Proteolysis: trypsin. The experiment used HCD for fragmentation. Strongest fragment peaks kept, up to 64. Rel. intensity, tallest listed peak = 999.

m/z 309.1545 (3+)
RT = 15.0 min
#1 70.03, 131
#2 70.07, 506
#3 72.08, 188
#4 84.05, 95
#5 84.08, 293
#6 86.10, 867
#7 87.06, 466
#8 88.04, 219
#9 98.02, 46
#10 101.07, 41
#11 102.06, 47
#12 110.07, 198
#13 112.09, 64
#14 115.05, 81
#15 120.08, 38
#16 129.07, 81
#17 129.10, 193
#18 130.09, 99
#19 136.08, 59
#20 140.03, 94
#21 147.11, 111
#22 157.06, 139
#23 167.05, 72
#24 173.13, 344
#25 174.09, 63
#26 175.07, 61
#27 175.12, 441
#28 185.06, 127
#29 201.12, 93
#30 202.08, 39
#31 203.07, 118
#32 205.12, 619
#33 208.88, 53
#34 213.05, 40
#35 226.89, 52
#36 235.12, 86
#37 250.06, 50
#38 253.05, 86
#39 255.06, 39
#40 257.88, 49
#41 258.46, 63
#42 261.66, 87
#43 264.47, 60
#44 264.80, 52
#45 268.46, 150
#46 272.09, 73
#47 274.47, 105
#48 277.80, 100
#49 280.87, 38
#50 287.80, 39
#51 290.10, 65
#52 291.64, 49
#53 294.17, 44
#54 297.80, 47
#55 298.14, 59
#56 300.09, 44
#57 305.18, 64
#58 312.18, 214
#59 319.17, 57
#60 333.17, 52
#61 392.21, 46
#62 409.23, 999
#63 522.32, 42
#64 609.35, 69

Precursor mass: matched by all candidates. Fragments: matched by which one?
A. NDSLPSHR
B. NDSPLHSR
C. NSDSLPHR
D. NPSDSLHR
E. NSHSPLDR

Answer C: NSDSLPHR. Looking at matched b and y ions, we get 4 for A, 3 for B, 9 for C, 2 for D and 2 for E.

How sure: near certain, 99%
Fragment matches: 409.23 is y3, 86.10 is imm L/I, 205.12 is y3++, 70.07 is imm P, 87.06 is a1, 175.12 is y1, 173.13 is internal-SL-CO, 88.04 is imm D, 312.18 is y2, 110.07 is imm H, 185.06 is b2-NH3, 203.07 is internal-SD, 201.12 is internal-SL, 261.66 is y4++, 235.12 is internal-PH, 272.09 is internal-SDS-H2O, 609.35 is y5, 290.10 is internal-SDS, 112.09 is imm R-NH3, 305.18 is y5++, 174.09 is a2, 175.07 is internal-SD-CO, 392.21 is y3-NH3, 300.09 is b3-NH3, 294.17 is y2-H2O, 522.32 is y4, 202.08 is b2